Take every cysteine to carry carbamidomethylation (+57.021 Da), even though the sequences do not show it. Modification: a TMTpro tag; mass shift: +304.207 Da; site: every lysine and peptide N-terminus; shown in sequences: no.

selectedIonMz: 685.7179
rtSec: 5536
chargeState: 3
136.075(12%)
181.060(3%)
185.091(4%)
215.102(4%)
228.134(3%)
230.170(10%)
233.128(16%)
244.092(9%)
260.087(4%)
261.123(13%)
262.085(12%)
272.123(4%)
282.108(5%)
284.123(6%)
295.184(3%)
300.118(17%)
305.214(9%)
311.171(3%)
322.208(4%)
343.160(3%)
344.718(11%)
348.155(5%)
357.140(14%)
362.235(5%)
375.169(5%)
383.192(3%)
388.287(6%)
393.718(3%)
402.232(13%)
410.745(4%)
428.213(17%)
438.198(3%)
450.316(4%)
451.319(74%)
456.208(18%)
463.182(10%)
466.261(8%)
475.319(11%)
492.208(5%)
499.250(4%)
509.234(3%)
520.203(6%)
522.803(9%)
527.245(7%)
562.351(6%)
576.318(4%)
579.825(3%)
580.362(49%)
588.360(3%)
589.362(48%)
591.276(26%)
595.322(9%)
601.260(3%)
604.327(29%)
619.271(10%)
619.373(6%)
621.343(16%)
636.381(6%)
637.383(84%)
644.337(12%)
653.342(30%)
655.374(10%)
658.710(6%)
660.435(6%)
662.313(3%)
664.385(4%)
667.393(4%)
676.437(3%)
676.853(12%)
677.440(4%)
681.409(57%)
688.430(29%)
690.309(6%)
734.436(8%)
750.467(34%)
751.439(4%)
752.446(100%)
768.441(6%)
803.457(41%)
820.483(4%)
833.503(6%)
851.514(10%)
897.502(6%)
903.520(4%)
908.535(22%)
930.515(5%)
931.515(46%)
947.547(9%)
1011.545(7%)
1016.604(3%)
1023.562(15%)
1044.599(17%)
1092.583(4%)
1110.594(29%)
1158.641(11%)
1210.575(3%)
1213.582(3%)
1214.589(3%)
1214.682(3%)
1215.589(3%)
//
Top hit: GLNVDQLNM[Oxidation]LGEK
Reliability: high
Other contenders: none
Modified residues: oxidation on M9
Calculated monoisotopic mass: 2054.1327 Da
Error: -0.4 ppm
Share of listed intensity explained: 41%
Source protein: Signal transducer and activator of transcription 1-alpha/beta (STAT1, P42224)
Residues: 513-525
Species: Homo sapiens
Precursor neutral mass: 2054.132 Da
Residues the ladder does not order: none
Peak assignments:
m/z 305.214: whole tag
m/z 343.160: internal-VDQ
m/z 362.235: b_1
m/z 375.169: internal-LNM[Oxidation]
m/z 451.319: y_1
m/z 475.319: b_2
m/z 562.351: y_2-H2O
m/z 580.362: y_2
m/z 589.362: b_3
m/z 619.373: y_3-H2O
m/z 637.383: y_3
m/z 660.435: a_4
m/z 664.385: precursor-CH4SO^3
m/z 688.430: b_4
m/z 750.467: y_4
m/z 803.457: b_5
m/z 833.503: y_5-CH4SO
m/z 897.502: y_5
m/z 903.520: a_6
m/z 931.515: b_6
m/z 947.547: y_6-CH4SO
m/z 1011.545: y_6
m/z 1016.604: a_7
m/z 1044.599: b_7
m/z 1158.641: b_8

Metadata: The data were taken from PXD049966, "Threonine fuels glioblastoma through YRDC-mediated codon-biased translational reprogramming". Sample species: Homo sapiens. Sample details: strain: GSC456; material: glioblastoma stem cells; health: glioblastoma; fraction: 04. The peptides result from digestion with trypsin. Instrument and fragmentation method: Orbitrap Fusion Lumos, HCD.